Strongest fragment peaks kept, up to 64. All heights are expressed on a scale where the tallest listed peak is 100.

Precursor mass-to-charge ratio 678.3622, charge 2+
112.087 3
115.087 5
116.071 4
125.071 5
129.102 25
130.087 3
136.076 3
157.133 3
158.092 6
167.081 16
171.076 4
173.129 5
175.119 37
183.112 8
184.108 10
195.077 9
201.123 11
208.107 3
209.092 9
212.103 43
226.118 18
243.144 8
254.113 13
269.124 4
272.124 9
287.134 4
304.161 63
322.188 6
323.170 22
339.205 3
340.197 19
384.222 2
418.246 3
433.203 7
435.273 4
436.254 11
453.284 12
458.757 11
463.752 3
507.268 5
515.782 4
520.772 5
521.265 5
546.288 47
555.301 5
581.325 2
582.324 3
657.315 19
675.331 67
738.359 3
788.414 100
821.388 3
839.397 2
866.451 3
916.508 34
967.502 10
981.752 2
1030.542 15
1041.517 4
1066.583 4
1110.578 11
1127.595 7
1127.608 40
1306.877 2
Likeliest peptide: IDPNKLELEER, confident
Modified residues: none
Monoisotopic mass: 1354.7092 Da
Protein's organism: Priestia megaterium
Measured neutral mass: 1354.710 Da
Peak labels: 112.087 imm R-NH3, 158.092 y1-NH3, 175.119 y1, 184.108 PN-CO internal, 201.123 a2, 212.103 PN internal, 243.144 NK internal, 287.134 y2-NH3, 304.161 y2, 340.197 PNK internal, 433.203 y3, 453.284 PNKL internal, 458.757 y7^2, 507.268 y8-NH3^2, 515.782 y8^2, 546.288 y4, 555.301 y9-H2O^2, 582.324 PNKLE internal, 657.315 y5-H2O, 675.331 y5, 788.414 y6, 916.508 y7, 1110.578 y9-NH3, 1127.608 y9

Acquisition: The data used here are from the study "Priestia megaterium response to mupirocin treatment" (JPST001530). The sample originates from Priestia megaterium NBRC 15308 = ATCC 14581. The protein sample was treated with trypsin for digestion. The instrument was Q Exactive.